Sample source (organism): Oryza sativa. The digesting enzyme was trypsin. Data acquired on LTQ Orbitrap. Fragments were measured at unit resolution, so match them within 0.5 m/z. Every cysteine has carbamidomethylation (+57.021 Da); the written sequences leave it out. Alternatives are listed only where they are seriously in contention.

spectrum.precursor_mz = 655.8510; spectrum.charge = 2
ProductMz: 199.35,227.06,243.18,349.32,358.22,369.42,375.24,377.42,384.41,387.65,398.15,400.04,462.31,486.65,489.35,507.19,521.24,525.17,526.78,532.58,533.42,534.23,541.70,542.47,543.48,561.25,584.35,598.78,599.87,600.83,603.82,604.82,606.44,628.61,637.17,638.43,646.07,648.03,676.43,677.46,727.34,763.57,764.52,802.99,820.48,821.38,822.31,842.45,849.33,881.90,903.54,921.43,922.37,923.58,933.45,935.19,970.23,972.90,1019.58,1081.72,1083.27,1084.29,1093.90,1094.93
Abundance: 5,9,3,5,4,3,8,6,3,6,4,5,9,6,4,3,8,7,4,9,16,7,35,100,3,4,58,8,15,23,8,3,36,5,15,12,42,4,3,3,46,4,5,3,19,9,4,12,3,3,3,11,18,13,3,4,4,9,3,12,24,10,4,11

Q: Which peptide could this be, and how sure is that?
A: IINQDPPALSDK (confidence 99%)

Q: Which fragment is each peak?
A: y3 = 349.32 | y4 = 462.31 | y5 = 533.42 | y7 = 727.34 | y8 = 842.45 | b2 = 227.06 | b5 = 584.35 | b8 = 849.33 | a2 = 199.35 | y5 13C = 534.23

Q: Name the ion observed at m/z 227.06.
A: m/z 227.06, ion b2, the first 2 residues (II), charge 1+.

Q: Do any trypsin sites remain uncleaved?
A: It has none.

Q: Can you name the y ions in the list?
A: y3, y4, y5, y7 and y8.